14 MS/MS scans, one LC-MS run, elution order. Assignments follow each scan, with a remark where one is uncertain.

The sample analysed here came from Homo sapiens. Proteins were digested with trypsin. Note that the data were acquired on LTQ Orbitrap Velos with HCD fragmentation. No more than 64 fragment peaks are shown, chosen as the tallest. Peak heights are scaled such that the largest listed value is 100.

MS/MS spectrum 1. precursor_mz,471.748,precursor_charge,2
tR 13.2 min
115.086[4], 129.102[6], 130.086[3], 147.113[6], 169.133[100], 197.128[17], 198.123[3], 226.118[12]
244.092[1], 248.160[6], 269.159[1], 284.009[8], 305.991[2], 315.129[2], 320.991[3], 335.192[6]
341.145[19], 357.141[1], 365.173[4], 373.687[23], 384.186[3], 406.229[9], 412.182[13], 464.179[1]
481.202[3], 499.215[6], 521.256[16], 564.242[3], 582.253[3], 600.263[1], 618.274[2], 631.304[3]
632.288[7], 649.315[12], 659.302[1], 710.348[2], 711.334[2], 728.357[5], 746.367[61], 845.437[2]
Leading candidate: PVPQDASTK
Confidence: 99%
Not ruled out: nothing close
Chemical formula: C40H67N11O15
Share of listed intensity explained: 90%
Bond coverage: 8 of 8
Protein: Apoptosis regulator BAX (BAX, Q07812)
Location: 49-57
Stretches of unproven order: none
Ions assigned: y1-18 (129.102); y1-17 (130.086); y1 (147.113); a2 (169.133); b2 (197.128); internal PQ-28 (198.123); internal PQ (226.118); internal QD (244.092); y2 (248.160); internal QDA (315.129); y3 (335.192); internal PQD (341.145); y7-17^2+ (365.173); y7^2+ (373.687); y4 (406.229); internal PQDA (412.182); internal PQDAS (499.215); y5 (521.256); internal PQDAST (600.263); y6-18 (631.304); y6-17 (632.288); y6 (649.315); y7-18 (728.357); y7 (746.367); y8 (845.437)

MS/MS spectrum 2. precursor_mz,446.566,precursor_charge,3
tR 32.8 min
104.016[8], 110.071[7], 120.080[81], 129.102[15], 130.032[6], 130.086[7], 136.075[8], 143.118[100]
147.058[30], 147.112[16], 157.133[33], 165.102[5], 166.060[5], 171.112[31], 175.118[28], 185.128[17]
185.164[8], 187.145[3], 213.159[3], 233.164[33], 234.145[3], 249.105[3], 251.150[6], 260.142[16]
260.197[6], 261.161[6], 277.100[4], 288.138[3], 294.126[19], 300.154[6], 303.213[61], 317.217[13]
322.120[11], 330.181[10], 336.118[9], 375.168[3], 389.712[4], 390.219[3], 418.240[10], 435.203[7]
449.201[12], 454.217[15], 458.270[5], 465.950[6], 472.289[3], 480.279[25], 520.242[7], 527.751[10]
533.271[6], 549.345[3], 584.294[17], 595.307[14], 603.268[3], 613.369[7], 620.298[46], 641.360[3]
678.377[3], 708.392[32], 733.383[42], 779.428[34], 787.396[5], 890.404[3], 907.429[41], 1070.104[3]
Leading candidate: AVLFC(+71.04)LSDDKR
Confidence: 90%
Not ruled out: nothing close
Chemical formula: C58H96N16O18S
Share of listed intensity explained: 61%
Bond coverage: 9 of 10
Protein: Cofilin-2 (CFL2, Q9Y281)
Location: 35-45
Stretches of unproven order: A1-V2
Ions assigned: F immonium (120.080); a2 (143.118); b2 (171.112); y1 (175.118); internal VL-28 (185.164); internal VL (213.159); internal LF-28 (233.164); internal C(+71.04)L-28 (260.142); internal LF (261.161); internal C(+71.04)L (288.138); internal FC(+71.04)-28 (294.126); y2 (303.213); internal FC(+71.04) (322.120); internal C(+71.04)LS (375.168); y3 (418.240); internal LFC(+71.04) (435.203); y7^2+ (454.217); y8^2+ (527.751); y4 (533.271); y9^2+ (584.294); y5-17 (603.268); y5 (620.298); y6 (733.383); y7-17 (890.404); y7 (907.429)

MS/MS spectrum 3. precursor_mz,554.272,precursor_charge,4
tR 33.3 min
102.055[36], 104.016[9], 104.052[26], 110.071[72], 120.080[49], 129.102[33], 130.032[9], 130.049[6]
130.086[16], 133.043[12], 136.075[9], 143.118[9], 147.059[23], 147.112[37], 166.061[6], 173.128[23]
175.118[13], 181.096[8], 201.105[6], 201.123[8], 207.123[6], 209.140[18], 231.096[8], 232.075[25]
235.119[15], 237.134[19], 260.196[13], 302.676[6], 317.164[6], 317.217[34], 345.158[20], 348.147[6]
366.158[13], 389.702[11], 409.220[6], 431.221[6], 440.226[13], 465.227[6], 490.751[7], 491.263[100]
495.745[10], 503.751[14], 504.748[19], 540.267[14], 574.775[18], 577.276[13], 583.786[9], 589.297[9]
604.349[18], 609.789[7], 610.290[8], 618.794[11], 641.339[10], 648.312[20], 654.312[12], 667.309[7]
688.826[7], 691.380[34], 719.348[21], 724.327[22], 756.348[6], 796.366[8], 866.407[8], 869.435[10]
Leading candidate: MPHVQYIHTEASESLC(+71.04)GLK
Confidence: 90%
Not ruled out: nothing close
Chemical formula: C96H152N26O30S2
Share of listed intensity explained: 64%
Bond coverage: 13 of 18
Protein: Metalloproteinase inhibitor 3 (TIMP3, P35625)
Location: 76-94
Stretches of unproven order: M1-H3, Q5-Y6, T9-E10, S12-E13
Ions assigned: E immonium (102.055); M immonium (104.052); H immonium (110.071); y1-18 (129.102); y1-17 (130.086); Y immonium (136.075); y1 (147.112); internal SL-28 (173.128); a2 (201.105); internal SL (201.123); internal PH-28 (207.123); internal HV-28 (209.140); internal TE (231.096); internal C(+71.04)G (232.075); internal PH (235.119); internal HV (237.134); y2 (260.196); y5^2+ (302.676); y3 (317.217); internal LC(+71.04)G (345.158); b3-18 (348.147); b3 (366.158); b4 (465.227); y4 (491.263); b8^2+ (503.751); y5 (604.349); b10-18^2+ (609.789); b10-18^2+ M+1 (610.290); b10^2+ (618.794); b11^2+ (654.312); b12-18^2+ (688.826); y6 (691.380); b6 (756.348); b7 (869.435)

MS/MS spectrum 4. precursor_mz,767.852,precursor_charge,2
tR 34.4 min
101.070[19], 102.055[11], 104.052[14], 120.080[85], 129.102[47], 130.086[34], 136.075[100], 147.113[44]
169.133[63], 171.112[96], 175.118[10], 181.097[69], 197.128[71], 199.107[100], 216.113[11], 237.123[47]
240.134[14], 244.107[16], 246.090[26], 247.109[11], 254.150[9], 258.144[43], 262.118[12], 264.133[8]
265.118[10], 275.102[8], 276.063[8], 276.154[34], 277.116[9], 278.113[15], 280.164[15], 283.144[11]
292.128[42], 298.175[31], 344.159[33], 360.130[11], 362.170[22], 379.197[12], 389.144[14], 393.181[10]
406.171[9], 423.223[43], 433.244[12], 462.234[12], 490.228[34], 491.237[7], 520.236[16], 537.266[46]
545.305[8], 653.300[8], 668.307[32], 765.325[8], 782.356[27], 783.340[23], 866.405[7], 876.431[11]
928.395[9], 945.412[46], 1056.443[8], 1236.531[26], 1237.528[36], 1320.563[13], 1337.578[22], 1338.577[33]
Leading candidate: VPTYQYNMNFEK with an M+1 precursor
Confidence: 85%
Not ruled out: nothing close
Chemical formula: C70H100N16O21S
Share of listed intensity explained: 88%
Bond coverage: 9 of 11
Protein: Caspase-7 (CASP7, P55210)
Location: 55-66
Stretches of unproven order: V1-P2, Y4-Q5
Ions assigned: Q immonium (101.070); E immonium (102.055); M immonium (104.052); F immonium (120.080); y1-18 (129.102); y1-17 (130.086); Y immonium (136.075); y1 (147.113); a2 (169.133); internal PT-28 (171.112); internal PT-18 (181.097); b2 (197.128); internal PT (199.107); internal TY-28 (237.123); internal NM (246.090); internal TY-18 (247.109); y2-18 (258.144); internal NF (262.118); internal YQ-28 (264.133); internal TY (265.118); y2 (276.154); internal FE (277.116); internal YN (278.113); b3-18 (280.164); internal YQ (292.128); b3 (298.175); internal PTY-18 (344.159); internal NMN (360.130); internal PTY (362.170); internal QYN (406.171); y3 (423.223); internal PTYQ (490.228); y4-17 (520.236); y4 (537.266); y5 (668.307); y6-17 (765.325); y6 (782.356); b7 (866.405); y7 (945.412); y8-17 (1056.443); y9 (1236.531); y9 M+1 (1237.528); y10-17 (1320.563); y10 (1337.578); y10 M+1 (1338.577)

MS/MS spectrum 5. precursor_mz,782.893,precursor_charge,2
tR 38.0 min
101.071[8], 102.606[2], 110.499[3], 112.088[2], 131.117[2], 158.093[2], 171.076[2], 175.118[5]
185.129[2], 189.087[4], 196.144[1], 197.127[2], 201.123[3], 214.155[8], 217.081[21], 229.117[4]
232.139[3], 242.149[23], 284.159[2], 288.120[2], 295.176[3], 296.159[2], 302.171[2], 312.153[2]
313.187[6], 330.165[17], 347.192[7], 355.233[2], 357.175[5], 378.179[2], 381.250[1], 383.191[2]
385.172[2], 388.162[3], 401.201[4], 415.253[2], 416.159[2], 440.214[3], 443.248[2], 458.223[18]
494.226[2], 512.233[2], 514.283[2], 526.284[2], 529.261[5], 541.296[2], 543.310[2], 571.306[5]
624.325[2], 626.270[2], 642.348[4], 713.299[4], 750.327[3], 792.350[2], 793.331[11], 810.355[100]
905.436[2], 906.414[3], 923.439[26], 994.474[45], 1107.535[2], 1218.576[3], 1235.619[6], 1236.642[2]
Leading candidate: TDIQIALPSGC(+71.04)YGR
Confidence: 70%
Not ruled out: nothing close
Ions assigned: Q immonium (101.071); R-17 immonium (112.088); y1-17 (158.093); y1 (175.118); internal IA (185.129); a2 (189.087); internal DI-28 (201.123); internal IQ-28 (214.155); b2 (217.081); internal DI (229.117); y2 (232.139); internal IQ (242.149); a3 (302.171); b3-18 (312.153); internal QIA (313.187); b3 (330.165); internal IQI (355.233); internal DIQ (357.175); y3-17 (378.179); internal PSGC(+71.04) (416.159); b4-18 (440.214); b4 (458.223); a5 (543.310); b5 (571.306); y5 (626.270); b6 (642.348); y6 (713.299); y7-18 (792.350); y7-17 (793.331); y7 (810.355); y8-18 (905.436); y8-17 (906.414); y8 (923.439); y9 (994.474); y11 (1235.619)

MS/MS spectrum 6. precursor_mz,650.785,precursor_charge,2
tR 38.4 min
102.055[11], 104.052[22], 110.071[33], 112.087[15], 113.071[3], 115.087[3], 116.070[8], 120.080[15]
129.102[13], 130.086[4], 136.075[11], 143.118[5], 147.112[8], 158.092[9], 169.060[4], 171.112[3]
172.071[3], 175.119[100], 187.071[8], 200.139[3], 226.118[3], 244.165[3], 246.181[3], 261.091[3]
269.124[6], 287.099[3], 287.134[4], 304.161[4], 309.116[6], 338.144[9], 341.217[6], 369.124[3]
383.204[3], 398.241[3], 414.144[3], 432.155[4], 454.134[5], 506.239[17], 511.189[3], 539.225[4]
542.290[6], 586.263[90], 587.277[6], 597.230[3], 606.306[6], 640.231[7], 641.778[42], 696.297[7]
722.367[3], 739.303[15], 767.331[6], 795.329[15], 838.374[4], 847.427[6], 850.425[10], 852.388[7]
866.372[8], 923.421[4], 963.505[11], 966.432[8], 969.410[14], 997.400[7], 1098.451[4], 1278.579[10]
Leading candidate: EGMNIVEAMER plus a sodium ion in place of a proton (+21.982 Da), site not determined
Confidence: 90%
Not ruled out: nothing close
Protein: Peptidyl-prolyl cis-trans isomerase A (PPIA, P62937)
Location: 134-144
Ions assigned: a1 (102.055); M immonium (104.052); R-17 immonium (112.087); y1-17 (158.092); b2-18 (169.060); y1 (175.119); b2 (187.071); internal ME (261.091); y2-17 (287.134); y2 (304.161); b4-18 (414.144); b4 (432.155); y4 (506.239); y10^2+ (586.263); y5-17 (640.231); parent-18^2+ (641.778); y6-17 (739.303); a7 (767.331); b7 (795.329); a8 (838.374); y7-17 (852.388); b8 (866.372); y8-17 (966.432); a9 (969.410); b9 (997.400)

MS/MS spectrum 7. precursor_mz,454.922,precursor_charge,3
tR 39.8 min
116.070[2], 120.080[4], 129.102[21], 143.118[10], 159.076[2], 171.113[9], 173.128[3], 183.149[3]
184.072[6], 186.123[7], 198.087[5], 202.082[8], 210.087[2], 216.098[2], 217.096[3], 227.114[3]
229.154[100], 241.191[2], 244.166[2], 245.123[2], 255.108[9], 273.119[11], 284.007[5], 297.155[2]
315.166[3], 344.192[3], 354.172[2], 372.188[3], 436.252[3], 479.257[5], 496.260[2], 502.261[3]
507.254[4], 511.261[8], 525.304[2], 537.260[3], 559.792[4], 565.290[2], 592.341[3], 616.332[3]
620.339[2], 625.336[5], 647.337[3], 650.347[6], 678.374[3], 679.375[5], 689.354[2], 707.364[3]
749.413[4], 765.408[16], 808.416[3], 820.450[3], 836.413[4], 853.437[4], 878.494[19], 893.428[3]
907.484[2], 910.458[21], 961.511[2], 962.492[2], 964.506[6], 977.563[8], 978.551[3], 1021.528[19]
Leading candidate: LGGSAVISLEGKPL, carrying a sodium ion in place of a proton (+21.982 Da) at an undetermined site
Confidence: 90%
Not ruled out: nothing close
Protein: Cofilin-1 (CFL1, P23528)
Location: 153-166
Ions assigned: a2 (143.118); internal SA (159.076); b2 (171.113); internal GGS-18 (184.072); internal GK (186.123); internal GSA-18 (198.087); internal GGS (202.082); internal GSA (216.098); y2 (229.154); internal GGSA (273.119); b4-18 (297.155); b4 (315.166); y5 (565.290); b13^2+ (616.332); y13^2+ (625.336); y6 (678.374); y7 (765.408); y8 (878.494); y9 (977.563)

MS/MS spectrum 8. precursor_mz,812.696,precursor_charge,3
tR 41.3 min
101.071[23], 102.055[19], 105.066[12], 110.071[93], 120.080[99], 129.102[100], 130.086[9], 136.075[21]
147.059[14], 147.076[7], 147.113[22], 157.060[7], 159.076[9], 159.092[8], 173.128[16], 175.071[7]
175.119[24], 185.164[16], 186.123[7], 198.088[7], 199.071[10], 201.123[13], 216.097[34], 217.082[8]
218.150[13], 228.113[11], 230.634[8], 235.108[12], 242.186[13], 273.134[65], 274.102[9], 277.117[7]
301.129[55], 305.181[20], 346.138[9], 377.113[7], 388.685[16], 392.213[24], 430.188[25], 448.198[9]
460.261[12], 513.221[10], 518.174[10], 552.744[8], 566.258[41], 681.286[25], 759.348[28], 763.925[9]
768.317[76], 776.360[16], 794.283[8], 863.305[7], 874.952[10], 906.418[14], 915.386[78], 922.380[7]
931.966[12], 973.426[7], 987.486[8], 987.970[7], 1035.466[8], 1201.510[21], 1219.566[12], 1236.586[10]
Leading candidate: IKSGEEDFESLASQFSDC(+71.04)SSAK
Confidence: 90%
Not ruled out: nothing close
Chemical formula: C102H158N26O41S
Share of listed intensity explained: 51%
Bond coverage: 13 of 21
Protein: Peptidyl-prolyl cis-trans isomerase NIMA-interacting 1 (PIN1, Q13526)
Location: 96-117
Stretches of unproven order: I1-K2, S3-D7, S10-L11, A12-Q14
Ions assigned: Q immonium (101.071); E immonium (102.055); F immonium (120.080); y1-18 (129.102); y1-17 (130.086); y1 (147.113); y2-17 (201.123); y2 (218.150); b2 (242.186); internal SGE (274.102); y3 (305.181); internal SDC(+71.04) (377.113); y4 (392.213); y9-18^2+ (513.221); b10-18^2+ (552.744); y5 (566.258); y6 (681.286); b7 (759.348); y7 (768.317); b8 (906.418); y8 (915.386); b9 (1035.466); y11 (1201.510)

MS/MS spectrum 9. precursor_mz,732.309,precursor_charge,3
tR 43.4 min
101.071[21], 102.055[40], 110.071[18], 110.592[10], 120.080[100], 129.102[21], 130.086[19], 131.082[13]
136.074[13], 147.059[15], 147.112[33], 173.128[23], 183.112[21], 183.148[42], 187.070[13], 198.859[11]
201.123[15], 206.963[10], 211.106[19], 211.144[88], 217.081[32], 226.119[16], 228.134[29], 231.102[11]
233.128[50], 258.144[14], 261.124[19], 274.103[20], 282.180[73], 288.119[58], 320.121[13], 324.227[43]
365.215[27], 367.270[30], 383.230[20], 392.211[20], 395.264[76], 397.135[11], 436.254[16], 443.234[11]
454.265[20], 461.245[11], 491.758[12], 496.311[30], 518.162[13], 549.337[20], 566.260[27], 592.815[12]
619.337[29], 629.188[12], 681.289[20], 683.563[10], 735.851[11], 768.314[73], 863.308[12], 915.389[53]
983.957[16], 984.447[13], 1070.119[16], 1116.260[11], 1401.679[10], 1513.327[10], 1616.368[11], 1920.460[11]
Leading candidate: SGEEDFESLASQFSDC(+71.04)SSAK
Confidence: 40%
Not ruled out: nothing close
Ions assigned: Q immonium (101.071); E immonium (102.055); F immonium (120.080); y1-18 (129.102); y1-17 (130.086); y1 (147.112); y2-17 (201.123); b3 (274.103); y4 (392.211); y5 (566.260); y6 (681.289); y7 (768.314); b8-18 (863.308); y8 (915.389)

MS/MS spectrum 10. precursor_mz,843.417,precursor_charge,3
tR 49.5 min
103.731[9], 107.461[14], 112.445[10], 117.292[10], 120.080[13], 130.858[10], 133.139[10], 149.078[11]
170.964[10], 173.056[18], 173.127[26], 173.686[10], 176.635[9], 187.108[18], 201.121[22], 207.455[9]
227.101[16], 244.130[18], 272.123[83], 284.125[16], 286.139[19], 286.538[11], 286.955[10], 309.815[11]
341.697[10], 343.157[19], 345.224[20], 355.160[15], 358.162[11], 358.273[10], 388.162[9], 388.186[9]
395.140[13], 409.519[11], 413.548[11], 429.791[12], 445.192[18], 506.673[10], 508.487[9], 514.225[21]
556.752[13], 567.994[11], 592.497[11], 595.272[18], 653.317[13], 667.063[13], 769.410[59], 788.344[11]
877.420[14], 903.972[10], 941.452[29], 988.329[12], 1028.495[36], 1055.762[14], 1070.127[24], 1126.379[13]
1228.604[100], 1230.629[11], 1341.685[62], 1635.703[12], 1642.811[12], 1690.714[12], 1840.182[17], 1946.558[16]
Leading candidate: DGVADVSIEDSVISLSGDHC(+71.04)IIGR
Confidence: 40%
Not ruled out: nothing close
Ions assigned: b2 (173.056); internal SI-28 (173.127); internal VS (187.108); internal SI (201.121); a3 (244.130); b3 (272.123); internal VAD (286.139); b4 (343.157); y3 (345.224); internal SIED (445.192); y6 (769.410); y16-18^2+ (877.420); y8 (941.452); y9 (1028.495); y11 (1228.604); y12 (1341.685); y15 (1642.811)

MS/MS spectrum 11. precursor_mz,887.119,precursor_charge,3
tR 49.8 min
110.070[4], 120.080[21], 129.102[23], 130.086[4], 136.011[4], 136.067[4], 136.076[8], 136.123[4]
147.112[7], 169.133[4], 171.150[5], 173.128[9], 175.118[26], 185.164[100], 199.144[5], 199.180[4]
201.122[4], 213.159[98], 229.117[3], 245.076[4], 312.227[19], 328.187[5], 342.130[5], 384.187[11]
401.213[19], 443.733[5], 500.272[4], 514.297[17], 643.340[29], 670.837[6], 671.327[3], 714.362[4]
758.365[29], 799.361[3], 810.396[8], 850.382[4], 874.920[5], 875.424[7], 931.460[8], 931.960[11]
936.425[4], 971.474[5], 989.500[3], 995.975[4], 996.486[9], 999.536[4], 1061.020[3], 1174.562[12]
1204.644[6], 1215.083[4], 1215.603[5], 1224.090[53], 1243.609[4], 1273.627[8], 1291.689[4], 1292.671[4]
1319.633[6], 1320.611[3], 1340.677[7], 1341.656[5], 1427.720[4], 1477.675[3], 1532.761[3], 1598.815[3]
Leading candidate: LVVLDEELEGISPDELKDELPER + a sodium ion in place of a proton (+21.982 Da) (site open)
Confidence: 90%
Not ruled out: nothing close
Protein: Glia maturation factor beta (GMFB, P60983)
Location: 42-64
Ions assigned: internal VV-28 (171.150); internal IS-28 (173.128); y1 (175.118); a2 (185.164); internal VV (199.144); internal IS (201.122); b2 (213.159); internal LD (229.117); internal DE (245.076); b3 (312.227); internal VLD (328.187); internal PDE (342.130); y3-17 (384.187); y3 (401.213); y7^2+ (443.733); y8^2+ (500.272); y4 (514.297); y5 (643.340); y11^2+ (670.837); y6 (758.365); y15^2+ (874.920); y15^2+ M+1 (875.424); y16^2+ (931.460); y16^2+ M+1 (931.960); y17^2+ (995.975); y8 (999.536); y20^2+ (1174.562); y21-18^2+ (1215.083); y21^2+ (1224.090); y10 (1243.609); y22^2+ (1273.627); y11 (1340.677)

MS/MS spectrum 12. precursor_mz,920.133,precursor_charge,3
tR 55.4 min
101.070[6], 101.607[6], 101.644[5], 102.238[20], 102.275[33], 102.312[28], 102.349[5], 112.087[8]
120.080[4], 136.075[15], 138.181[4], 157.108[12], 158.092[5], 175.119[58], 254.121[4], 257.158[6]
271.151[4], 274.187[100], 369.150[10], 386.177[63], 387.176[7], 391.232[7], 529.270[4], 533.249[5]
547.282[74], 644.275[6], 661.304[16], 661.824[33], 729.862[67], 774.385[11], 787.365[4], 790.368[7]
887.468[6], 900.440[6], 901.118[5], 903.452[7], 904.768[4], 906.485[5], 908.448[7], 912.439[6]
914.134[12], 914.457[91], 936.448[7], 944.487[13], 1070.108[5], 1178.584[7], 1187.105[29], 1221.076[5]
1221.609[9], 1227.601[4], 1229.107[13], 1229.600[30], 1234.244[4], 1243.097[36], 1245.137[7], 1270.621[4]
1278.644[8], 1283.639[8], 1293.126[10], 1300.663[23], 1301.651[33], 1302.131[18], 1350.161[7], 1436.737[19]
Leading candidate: RNDFQLIGIQDGYLSLLQDSGEVR, carrying a sodium ion in place of a proton (+21.982 Da) at an undetermined site
Confidence: 90%
Not ruled out: nothing close
Protein: Eukaryotic translation initiation factor 5A-1 (EIF5A, P63241)
Location: 86-109
Ions assigned: Q immonium (101.070); R-17 immonium (112.087); F immonium (120.080); Y immonium (136.075); y1-18 (157.108); y1-17 (158.092); y1 (175.119); b2-17 (254.121); y2-17 (257.158); b2 (271.151); y2 (274.187); b3-17 (369.150); b3 (386.177); y7-17^2+ (387.176); y5-18 (529.270); b4 (533.249); y5 (547.282); b5-17 (644.275); b5 (661.304); b11^2+ (661.824); b6 (774.385); y14^2+ (787.365); y7 (790.368); b7 (887.468); y8 (903.452); parent-18^3+ (914.134); parent-17^3+ (914.457); y17^2+ (936.448); b8 (944.487); b21^2+ (1178.584); y21^2+ (1187.105); b22^2+ (1243.097); b23-18^2+ (1283.639); y23-17^2+ (1293.126); y23^2+ (1301.651); y13 (1436.737)

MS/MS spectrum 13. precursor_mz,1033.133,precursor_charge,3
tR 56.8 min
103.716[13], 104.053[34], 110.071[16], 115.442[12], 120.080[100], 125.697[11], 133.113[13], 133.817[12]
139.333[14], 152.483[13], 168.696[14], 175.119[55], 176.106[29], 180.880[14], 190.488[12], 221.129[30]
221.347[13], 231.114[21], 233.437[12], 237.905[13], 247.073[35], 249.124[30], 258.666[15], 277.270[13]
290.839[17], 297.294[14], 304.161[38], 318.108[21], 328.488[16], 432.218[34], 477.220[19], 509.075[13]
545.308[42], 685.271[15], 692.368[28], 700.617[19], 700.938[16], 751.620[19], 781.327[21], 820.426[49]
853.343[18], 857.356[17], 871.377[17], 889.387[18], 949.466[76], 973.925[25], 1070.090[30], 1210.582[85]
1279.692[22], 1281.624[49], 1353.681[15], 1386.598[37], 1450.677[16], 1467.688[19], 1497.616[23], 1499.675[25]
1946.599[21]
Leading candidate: not identified

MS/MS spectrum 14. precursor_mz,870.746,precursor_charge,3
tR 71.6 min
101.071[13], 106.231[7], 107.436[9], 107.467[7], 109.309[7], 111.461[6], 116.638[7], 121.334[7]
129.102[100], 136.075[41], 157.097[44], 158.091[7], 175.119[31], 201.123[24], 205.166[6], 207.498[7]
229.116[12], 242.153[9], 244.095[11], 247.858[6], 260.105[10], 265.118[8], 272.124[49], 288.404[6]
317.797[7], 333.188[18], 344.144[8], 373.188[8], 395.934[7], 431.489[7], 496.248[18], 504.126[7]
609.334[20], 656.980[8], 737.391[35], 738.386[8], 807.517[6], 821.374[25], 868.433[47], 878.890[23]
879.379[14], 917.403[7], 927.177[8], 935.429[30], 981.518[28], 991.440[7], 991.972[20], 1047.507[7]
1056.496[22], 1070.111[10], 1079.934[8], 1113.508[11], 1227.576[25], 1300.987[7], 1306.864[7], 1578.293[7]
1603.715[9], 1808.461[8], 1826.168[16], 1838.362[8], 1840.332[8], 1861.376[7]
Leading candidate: GVDLDQLLDMSYEQLMQLYSAR + a sodium ion in place of a proton (+21.982 Da) (site open)
Confidence: 90%
Not ruled out: nothing close
Protein: Small ribosomal subunit protein uS19 (RPS15, P62841)
Location: 19-40
Ions assigned: Q immonium (101.071); a2 (129.102); Y immonium (136.075); b2 (157.097); y1-17 (158.091); y1 (175.119); internal DL-28 (201.123); internal DL (229.116); internal MQ (260.105); b3 (272.124); y3 (333.188); internal DLD (344.144); internal QLM (373.188); y4 (496.248); y5 (609.334); y6 (737.391); y13^2+ (821.374); y7 (868.433); y14^2+ (878.890); y15^2+ (935.429); y8 (981.518); y16^2+ (991.972); y18^2+ (1113.508); y20^2+ (1227.576)